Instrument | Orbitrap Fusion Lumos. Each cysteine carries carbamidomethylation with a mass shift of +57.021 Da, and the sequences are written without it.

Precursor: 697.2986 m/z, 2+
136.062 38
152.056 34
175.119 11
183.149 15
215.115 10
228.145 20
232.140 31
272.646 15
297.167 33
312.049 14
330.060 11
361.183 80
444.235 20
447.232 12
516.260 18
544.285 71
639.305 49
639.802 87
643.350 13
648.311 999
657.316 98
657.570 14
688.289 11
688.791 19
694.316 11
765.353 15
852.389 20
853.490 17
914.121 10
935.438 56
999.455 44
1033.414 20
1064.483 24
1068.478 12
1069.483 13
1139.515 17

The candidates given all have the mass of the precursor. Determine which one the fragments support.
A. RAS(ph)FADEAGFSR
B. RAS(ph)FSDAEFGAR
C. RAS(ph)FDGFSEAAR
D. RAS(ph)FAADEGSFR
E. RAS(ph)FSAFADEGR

(E)
Matched b and y ions by option: 4 for A, 5 for B, 4 for C, 4 for D and 9 for E.

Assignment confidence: 99%
Identified fragments: p-H3PO4^2+ = 648.311, y3 = 361.183, b9-H3PO4 = 935.438, y9 = 999.455, b3-H3PO4 = 297.167, y2 = 232.140, b10-H3PO4 = 1064.483, b2 = 228.145, b9 = 1033.414, y8 = 852.389, b4-H3PO4 = 444.235, p-NH3^2+ = 688.791, y11-H3PO4 = 1139.515, y7 = 765.353, y10-H3PO4 isotope = 1069.483, y10-H3PO4 = 1068.478, y1 = 175.119, y6 = 694.316, p-H2O^2+ = 688.289, y2-NH3 = 215.115